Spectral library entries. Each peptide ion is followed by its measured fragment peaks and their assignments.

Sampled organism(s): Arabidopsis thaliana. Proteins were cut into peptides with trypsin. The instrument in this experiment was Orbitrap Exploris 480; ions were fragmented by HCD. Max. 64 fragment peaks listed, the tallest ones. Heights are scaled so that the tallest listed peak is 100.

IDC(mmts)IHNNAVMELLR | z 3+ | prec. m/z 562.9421
120.0811 100
127.0869 13
129.1026 9
147.1133 7
158.0926 5 y_1-NH3
175.1195 25 y_1
183.1134 8
199.1814 6
201.1238 36 a_2
210.1243 12
227.2957 19
229.1187 28 b_2
233.1654 39
238.1194 20
242.1508 5
252.1104 6 int. HN
261.0916 8 int. ME
261.1610 11
271.1771 5 y_2-NH3
288.2039 47 y_2
329.2070 6
339.1671 5
342.2030 6
374.1761 5 int. MEL
376.1873 8
400.1483 6 int. C(mmts)IH
401.2889 16 y_3
428.6760 10 b_7++
441.6855 8
450.1983 12
515.1757 6 int. DC(mmts)IH
530.3303 27 y_4
542.2673 5
589.2948 11
590.2997 16 y_10-NH3++
598.3107 5
598.8146 25 y_10++
628.2466 6
629.2220 6
655.3549 7 y_11++
657.4064 9
661.3718 84 y_5
712.8668 11
726.3540 14
760.4398 26 y_6
778.8517 7 y_13-NH3++
785.5184 5
787.3702 11 y_13++
814.3005 7
831.4799 9 y_7
839.4404 6
840.4431 8
856.3470 9 b_7
886.5624 21
927.3833 23 b_8
945.5173 12 y_8
954.4703 7
955.4685 12
1042.5406 6 y_9-NH3
1059.5649 27 y_9
1082.5253 7
1083.5201 10
1137.5239 5
1196.6204 13 y_10
Reliability: firm, 99%

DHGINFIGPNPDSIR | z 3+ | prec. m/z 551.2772
120.0811 38 immonium F
127.0869 12 int. GP-CO
129.1026 2
155.0820 8 int. GP
159.0919 5
167.0820 7
175.1195 12 y_1
184.1088 7
195.0882 2 int. HG
212.1037 22 b_4++
224.1035 5
225.0984 2 a_2
227.2935 4
241.1307 3
252.0988 3
253.0938 18 b_2
269.1254 8 b_5++
285.1564 4 y_5-H2O++
288.2026 2 y_2
294.1619 16 y_5++
300.1201 2 int. PDS
310.1156 18 b_3
320.1487 9
328.6621 4
334.1575 7
342.6622 3 b_6++
375.2359 25 y_3
385.2067 2
395.2050 5 a_4
399.7099 12 y_7++
419.7075 3 y_8-NH3++
423.1996 15 b_4
428.2206 4 y_8++
432.2263 4 int. GINF
473.2378 2 y_4-NH3
490.2635 9 y_4
509.2461 3 a_5
519.2320 3 b_5-H2O
520.2131 2 b_5-NH3
525.2467 2
537.2430 46 b_5
569.2990 3
570.2908 6 y_5-NH3
571.2267 3
587.3164 92 y_5
639.2918 4
649.2737 2
656.3166 22 a_6
666.3015 8 b_6-H2O
667.2897 7 b_6-NH3
684.3118 100 b_6
701.3594 23 y_6
712.3273 17
741.3347 3
769.4020 5 a_7
779.3849 2 b_7-H2O
781.3849 2 y_7-NH3
797.3964 11 b_7
798.4116 37 y_7
837.4073 3
838.4072 10 y_8-NH3
854.4182 14 b_8
855.4335 99 y_8
968.5198 4 y_9
Reliability: firm, 99%

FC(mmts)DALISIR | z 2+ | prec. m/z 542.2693
120.0811 70 immonium F
122.0096 28
130.0654 9
143.0819 28
143.1183 6
145.0435 10
159.0922 20
161.0925 7
175.1194 6 y_1
187.0905 24
187.1446 8
189.0876 10
193.0469 18
204.1349 14
221.0418 12
221.0749 8
225.0988 35
227.2961 8
235.0941 82
247.0578 7
248.1154 7
249.0992 6
263.0890 10
267.1097 13
269.0786 22 a_2
284.1613 14
290.1670 6
292.0793 11
296.1362 16
325.6855 8
341.1941 22
349.1635 6
367.1735 63
375.2357 9 y_3
412.1006 11 b_3
452.2627 23
455.2369 6
462.2469 13
480.2577 100
488.3204 18 y_4
540.2784 8
551.3337 8
561.3163 6
568.2739 10
579.3265 50
601.4060 15 y_5
639.7866 7
648.7913 17
650.3638 20
655.3083 6
671.3122 12
672.4420 18 y_6
704.3073 6
721.4015 6
738.3462 6
768.3303 7
785.3558 20
787.4694 35 y_7
820.3787 6
854.8883 7
863.8949 22
936.4684 23 y_8
971.4368 14
1072.4838 15
Reliability: firm, 99%

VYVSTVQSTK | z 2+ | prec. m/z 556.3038
120.0810 8
129.1026 5 y_1-H2O
130.0868 3 y_1-NH3
136.0760 75 immonium Y
147.1131 5 y_1
156.5428 1
159.1134 2 int. VS-CO
175.1192 2
183.1129 1 int. TV-H2O
187.1080 3 int. VS
189.0876 2 int. ST
198.0889 1 int. QS-H2O
201.1242 1 int. TV
207.1136 2
216.0985 3 int. QS
227.3006 6
228.1351 3 int. VQ
235.1447 100 a_2
244.1288 1
248.1615 3 y_2
263.1398 53 b_2
270.1457 7
305.1840 1
315.1695 1 int. VQS
322.1031 1
329.1823 2 int. TVQ
332.1231 1
335.1935 14 y_3
341.2187 1
350.1725 1 int. YVS
362.2073 3 b_3
369.2141 2
373.1377 1
380.1949 1
387.2232 1 int. VSTV
398.2049 2
416.2156 3 int. STVQ
445.2422 4 y_4-H2O
446.2244 5 y_4-NH3
461.2750 1
463.2519 13 y_4
497.2725 1
503.2461 1
532.9264 1
562.3211 8 y_5
586.2872 1
604.2997 1
639.3408 6
645.3580 1 y_6-H2O
660.3686 1
663.3684 14 y_6
691.3380 3
714.3820 3
732.3907 4 y_7-H2O
733.3802 2 y_7-NH3
750.4008 65 y_7
762.3776 3
813.4519 2
831.4611 3 y_8-H2O
849.4697 71 y_8
877.4047 3
964.4340 1
1012.5316 14 y_9
Reliability: firm, 99%

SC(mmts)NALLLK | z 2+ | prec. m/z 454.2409
120.0812 9
122.0096 11
127.0506 14
129.1026 20 y_1-H2O
130.0867 17 y_1-NH3
133.0435 3
136.0763 6
143.0280 4
144.0119 3
147.1133 39 y_1
157.1342 5 int. AL-CO
158.0928 6 int. NA-CO
161.0385 100
175.1196 8
185.1292 8 int. AL
186.0879 13 int. NA
189.0334 5
199.1810 11 int. LL-CO
209.0420 93 a_2
227.1761 9 int. LL
227.2873 5
227.3032 7
237.0371 21 b_2
242.1870 5 y_2-H2O
260.1978 35 y_2
264.0482 5 int. C(mmts)N
271.1774 9
282.1467 3
294.0507 2
298.2134 11 int. ALL
299.1723 41 int. NAL
319.2018 3
322.0457 4
335.0844 7 int. C(mmts)NA
338.1840 4
351.0801 7 b_3
373.2820 28 y_3
395.2300 5
403.1482 7
412.2567 25 int. NALL
422.1180 7 b_4
431.1437 4
438.7152 5
448.1702 4 int. C(mmts)NAL
456.2949 4
486.3662 17 y_4
490.1818 4
496.2291 5
525.3417 3
535.2043 2 b_5
539.2107 5
544.2271 3
552.7695 2
557.4036 24 y_5
561.2544 2
631.3828 2
654.4208 12 y_6-NH3
671.4470 57 y_6
680.3859 3
682.3032 5
682.4182 4
803.4173 5 y_7-NH3
820.4451 12 y_7
831.4144 3
Reliability: firm, 99%